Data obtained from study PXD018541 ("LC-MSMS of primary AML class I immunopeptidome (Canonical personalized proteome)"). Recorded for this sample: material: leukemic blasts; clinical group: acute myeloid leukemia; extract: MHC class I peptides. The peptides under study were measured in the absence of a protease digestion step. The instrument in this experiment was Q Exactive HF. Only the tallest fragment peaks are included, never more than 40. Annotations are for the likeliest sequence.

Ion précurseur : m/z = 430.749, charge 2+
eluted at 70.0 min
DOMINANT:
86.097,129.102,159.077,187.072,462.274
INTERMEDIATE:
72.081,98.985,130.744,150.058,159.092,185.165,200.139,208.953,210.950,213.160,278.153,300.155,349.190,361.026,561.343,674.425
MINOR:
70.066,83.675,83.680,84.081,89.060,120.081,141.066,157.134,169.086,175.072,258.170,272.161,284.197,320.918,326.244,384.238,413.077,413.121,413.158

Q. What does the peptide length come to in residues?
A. Peptide length = 8 residues.

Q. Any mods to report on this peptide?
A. The answer is no.

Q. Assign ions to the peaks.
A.
  72.081 V immonium
  84.081 K-NH3 immonium
  86.097 L/I immonium
  150.058 y1
  159.077 a2
  185.165 internal-LV-CO
  187.072 b2
  200.139 internal-AK
  213.160 internal-LV
  272.161 a3
  278.153 y2
  284.197 internal-ALV
  300.155 b3
  326.244 internal-LVL
  349.190 y3
  462.274 y4
  561.343 y5
  674.425 y6

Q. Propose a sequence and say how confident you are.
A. DALVLAKM
Chance of being right: 0.99